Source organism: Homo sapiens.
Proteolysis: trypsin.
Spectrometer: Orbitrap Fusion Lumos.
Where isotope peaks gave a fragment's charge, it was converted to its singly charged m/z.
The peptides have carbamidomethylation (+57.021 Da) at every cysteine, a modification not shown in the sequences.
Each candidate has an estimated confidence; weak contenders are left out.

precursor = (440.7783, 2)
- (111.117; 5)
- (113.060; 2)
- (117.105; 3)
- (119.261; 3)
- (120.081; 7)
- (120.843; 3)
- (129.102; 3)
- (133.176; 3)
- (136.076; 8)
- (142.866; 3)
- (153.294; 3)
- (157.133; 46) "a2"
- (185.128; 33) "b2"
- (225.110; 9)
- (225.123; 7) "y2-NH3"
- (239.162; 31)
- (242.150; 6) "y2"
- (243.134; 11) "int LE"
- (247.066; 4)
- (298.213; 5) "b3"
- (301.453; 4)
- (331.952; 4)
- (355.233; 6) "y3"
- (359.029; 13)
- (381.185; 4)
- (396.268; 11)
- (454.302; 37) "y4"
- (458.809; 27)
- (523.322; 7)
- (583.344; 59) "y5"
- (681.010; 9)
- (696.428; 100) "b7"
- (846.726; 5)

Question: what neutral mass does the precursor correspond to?
Evaluating 2 × (m/z − 1.00728) gives 879.542 Da.

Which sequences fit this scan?
ALLEVLGR[Label:13C(6)15N(4)]
Match probability: 0.99
Runners-up: none

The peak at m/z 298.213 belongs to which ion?
The ion at m/z 298.213 is b3, corresponding to the first 3 residues (ALL), charge 1+.

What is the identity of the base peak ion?
m/z 696.428 corresponds to b7, i.e. the first 7 residues (ALLEVLG), charge 1+.

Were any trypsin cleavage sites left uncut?
No.

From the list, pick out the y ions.
y2, y3, y4 and y5.